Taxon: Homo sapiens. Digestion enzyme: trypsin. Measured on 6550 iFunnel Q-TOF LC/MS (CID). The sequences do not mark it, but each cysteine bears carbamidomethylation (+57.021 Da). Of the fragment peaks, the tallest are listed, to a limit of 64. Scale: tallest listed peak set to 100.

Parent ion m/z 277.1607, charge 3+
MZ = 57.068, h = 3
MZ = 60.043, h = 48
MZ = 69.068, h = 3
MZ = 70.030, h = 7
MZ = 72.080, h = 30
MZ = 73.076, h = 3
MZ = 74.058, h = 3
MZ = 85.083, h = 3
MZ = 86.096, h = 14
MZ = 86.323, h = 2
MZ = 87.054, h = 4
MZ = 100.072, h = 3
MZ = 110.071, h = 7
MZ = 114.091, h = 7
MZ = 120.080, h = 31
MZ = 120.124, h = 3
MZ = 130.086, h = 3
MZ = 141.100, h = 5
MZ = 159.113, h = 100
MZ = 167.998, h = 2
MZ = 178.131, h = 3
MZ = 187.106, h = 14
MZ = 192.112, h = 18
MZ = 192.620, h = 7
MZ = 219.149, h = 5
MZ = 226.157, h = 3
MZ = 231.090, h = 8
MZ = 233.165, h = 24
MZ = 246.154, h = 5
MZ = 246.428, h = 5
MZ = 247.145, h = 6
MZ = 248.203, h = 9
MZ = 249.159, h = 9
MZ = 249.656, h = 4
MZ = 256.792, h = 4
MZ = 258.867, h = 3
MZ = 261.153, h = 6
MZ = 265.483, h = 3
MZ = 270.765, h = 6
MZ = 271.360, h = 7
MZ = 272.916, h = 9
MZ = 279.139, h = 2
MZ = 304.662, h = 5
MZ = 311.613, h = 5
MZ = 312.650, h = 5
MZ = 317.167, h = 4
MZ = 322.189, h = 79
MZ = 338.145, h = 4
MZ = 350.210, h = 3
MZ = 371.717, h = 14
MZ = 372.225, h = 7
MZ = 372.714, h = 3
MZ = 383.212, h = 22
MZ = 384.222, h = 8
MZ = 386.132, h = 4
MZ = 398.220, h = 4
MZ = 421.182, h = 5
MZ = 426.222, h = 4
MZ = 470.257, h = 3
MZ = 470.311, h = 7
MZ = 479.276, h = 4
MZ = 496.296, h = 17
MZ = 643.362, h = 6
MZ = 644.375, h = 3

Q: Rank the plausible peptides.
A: SVFLHAR (almost certain, 98%)

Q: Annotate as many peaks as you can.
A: {"60.043": "a1", "72.080": "Imm-V", "86.096": "Imm-L/I", "110.071": "Imm-H", "120.080": "Imm-F", "159.113": "a2", "187.106": "b2", "192.112": "y3^2+", "246.154": "y2", "322.189": "y5^2+", "371.717": "y6^2+", "383.212": "y3", "496.296": "y4", "643.362": "y5"}

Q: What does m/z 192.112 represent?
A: m/z 192.112 is y3^2+: the last 3 residues (HAR), charge 2+.

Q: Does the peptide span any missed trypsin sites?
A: Zero.